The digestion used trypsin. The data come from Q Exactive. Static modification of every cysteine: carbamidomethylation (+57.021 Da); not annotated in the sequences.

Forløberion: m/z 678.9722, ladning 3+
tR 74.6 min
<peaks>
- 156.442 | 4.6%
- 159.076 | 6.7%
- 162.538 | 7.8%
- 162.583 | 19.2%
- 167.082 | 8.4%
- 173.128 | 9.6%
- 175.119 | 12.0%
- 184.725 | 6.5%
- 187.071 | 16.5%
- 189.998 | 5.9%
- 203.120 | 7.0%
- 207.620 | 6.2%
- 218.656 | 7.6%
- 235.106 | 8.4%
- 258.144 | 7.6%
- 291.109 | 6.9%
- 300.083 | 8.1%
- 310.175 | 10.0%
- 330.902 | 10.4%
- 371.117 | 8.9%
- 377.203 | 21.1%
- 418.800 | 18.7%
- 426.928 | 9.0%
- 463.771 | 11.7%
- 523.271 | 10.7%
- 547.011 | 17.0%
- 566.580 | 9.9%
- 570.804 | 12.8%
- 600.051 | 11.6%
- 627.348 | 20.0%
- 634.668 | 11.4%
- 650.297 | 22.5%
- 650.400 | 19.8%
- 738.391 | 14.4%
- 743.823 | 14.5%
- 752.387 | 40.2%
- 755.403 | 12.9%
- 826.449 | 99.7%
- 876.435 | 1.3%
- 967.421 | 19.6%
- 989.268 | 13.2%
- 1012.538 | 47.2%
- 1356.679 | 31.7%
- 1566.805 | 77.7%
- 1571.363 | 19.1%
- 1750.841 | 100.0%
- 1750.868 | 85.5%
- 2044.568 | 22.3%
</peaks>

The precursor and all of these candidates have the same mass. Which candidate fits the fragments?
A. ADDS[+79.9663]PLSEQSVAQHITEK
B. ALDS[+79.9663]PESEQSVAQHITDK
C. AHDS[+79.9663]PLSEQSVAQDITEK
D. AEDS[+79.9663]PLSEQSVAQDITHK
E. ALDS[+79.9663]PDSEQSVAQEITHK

Which one? A, ADDS[+79.9663]PLSEQSVAQHITEK.

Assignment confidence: 0.98
Marked peaks:
y7 826.449
y16-98 1750.868
y14 1566.805
y9 1012.538
y12 1356.679
y3 377.203
y5 627.348
b2 187.071
y6-17 738.391
y6 755.403
y10^2+ 570.804
b4-98 371.117
y2-18 258.144
a2 159.076